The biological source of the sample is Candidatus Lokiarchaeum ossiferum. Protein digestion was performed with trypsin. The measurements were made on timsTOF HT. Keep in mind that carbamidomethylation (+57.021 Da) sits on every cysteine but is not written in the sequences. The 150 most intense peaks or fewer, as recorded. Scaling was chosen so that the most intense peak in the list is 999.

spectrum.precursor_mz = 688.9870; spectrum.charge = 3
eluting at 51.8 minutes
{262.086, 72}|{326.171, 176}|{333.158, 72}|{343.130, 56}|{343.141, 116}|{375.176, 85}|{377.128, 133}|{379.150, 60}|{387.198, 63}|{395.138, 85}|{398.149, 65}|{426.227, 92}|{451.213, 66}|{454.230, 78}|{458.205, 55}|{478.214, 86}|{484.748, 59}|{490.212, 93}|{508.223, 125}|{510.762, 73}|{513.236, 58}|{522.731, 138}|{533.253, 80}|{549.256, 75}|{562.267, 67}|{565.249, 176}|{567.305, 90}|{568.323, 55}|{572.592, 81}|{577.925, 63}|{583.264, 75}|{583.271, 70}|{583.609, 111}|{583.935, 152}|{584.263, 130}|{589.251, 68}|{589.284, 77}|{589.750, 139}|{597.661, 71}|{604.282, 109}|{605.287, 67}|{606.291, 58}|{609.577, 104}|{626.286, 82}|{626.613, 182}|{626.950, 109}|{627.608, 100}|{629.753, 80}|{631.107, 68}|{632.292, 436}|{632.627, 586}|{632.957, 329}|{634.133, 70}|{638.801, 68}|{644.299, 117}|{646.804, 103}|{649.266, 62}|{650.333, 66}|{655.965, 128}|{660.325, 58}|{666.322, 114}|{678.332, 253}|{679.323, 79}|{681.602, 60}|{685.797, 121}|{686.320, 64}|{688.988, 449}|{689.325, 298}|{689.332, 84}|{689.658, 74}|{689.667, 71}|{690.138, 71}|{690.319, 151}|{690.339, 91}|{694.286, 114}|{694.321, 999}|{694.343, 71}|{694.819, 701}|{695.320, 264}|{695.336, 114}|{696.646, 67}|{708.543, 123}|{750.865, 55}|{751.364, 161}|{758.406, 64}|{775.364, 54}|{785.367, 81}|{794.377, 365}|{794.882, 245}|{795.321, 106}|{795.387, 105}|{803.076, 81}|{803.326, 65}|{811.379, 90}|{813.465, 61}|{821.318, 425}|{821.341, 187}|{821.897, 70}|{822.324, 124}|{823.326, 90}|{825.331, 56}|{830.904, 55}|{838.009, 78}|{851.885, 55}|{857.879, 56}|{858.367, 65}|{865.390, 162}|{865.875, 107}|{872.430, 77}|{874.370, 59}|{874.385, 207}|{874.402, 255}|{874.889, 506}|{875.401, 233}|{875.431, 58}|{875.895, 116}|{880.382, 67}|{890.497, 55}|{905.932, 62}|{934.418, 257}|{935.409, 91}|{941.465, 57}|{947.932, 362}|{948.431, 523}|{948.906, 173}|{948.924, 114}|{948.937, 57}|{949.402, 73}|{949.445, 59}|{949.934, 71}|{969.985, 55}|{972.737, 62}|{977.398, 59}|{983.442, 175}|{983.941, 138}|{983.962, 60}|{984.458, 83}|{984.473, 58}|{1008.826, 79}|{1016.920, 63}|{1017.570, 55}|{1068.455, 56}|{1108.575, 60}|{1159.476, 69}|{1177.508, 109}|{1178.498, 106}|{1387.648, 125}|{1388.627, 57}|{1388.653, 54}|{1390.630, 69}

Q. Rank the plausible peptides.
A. VAFCSIPIDQIDDCFHK (very strong)

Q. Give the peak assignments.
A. internal-PID = 326.171; internal-FCS-H2O = 377.128; internal-FCS = 395.138; internal-PIDQ = 454.230; internal-CSIP = 458.205; b4 = 478.214; internal-FCSI = 508.223; y8-H2O^2 = 522.731; b5 = 565.249; y14^3 = 583.264; y9^2 = 589.251; y15^3 = 632.292; y15^3 13C = 632.627; y15^3 13C2 = 632.957; a6 = 650.333; y16^3 = 655.965; b6-H2O = 660.325; b6 = 678.332; y11-NH3^2 = 685.797; p^3 = 688.988; p^3 13C = 689.325; p^3 13C2 = 689.658; y11^2 = 694.321; y11^2 13C = 694.819; y11^2 13C2 = 695.320; y12^2 = 750.865; y13-H2O^2 = 785.367; y13^2 = 794.377; y13^2 13C = 794.882; y13^2 13C2 = 795.387; y6-H2O = 803.326; y6 = 821.318; y6 13C = 822.324; y6 13C2 = 823.326; y14-H2O^2 = 865.390; y14-NH3^2 = 865.875; y14^2 = 874.385; y7 = 934.418; y15^2 = 947.932; y15^2 13C = 948.431; y15^2 13C2 = 948.937; y15^2 13C3 = 949.445; y16^2 = 983.442; y16^2 13C = 983.941; y9-H2O = 1159.476; y9 = 1177.508; y11 = 1387.648; y11 13C = 1388.653